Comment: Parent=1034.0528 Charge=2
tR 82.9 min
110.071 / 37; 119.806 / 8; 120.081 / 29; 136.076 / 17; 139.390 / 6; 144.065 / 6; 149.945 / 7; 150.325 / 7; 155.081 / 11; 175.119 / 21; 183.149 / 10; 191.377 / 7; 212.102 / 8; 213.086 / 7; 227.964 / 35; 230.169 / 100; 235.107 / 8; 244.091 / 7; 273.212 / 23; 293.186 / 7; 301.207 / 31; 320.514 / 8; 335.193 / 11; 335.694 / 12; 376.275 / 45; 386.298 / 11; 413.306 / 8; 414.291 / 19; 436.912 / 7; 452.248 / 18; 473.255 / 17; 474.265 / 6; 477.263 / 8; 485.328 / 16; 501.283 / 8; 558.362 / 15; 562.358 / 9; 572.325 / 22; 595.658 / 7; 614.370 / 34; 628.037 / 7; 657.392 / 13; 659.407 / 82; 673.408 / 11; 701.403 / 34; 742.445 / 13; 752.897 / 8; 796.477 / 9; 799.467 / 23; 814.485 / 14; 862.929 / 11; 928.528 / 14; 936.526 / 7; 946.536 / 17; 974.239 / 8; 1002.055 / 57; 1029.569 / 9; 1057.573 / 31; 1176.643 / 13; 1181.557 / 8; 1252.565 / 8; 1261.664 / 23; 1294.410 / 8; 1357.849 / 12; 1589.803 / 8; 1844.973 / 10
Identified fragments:
120.08: immonium F
230.17: tag ion
273.21: a1
301.21: b1
376.28: y1
386.30: a2
414.29: b2
485.33: b3
562.36: y2
614.37: b4
659.41: y3
673.41: a5
701.40: b5
742.45: y4-CH4SO
796.48: b6-H2O
799.47: y5-CH4SO
814.49: b6
928.53: b7
946.54: y6-CH4SO
1002.06: prec-CH4SO 2+
1029.57: a8
1057.57: b8
1261.66: b10
Likeliest peptide: [+229.1629]-ALAESLNEFGM[+15.9949]PWK[+229.1629]
How sure: 99%
Lower-ranked matches: none close
Formula: C89[13C]8H149N19[15N]2O26S | Error: -0.1 ppm | Explained intensity: 58% | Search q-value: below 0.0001 | Species: Drosophila melanogaster | Measured neutral mass: 2066.091 Da | Residues the ladder does not order: F9-G10

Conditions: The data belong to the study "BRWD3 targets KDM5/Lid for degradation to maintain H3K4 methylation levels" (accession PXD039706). Organism(s): Drosophila melanogaster. Experimental condition: material: embryos; time: 18-24 h after egg laying; extract: anti-HA immunoprecipitation; mixed conditions: BRWD3-HA IP and Oregon-R control IP, 3 replicates each. Protein digestion was performed with trypsin. The mass spectrometer used was Orbitrap Fusion, with HCD as the fragmentation method.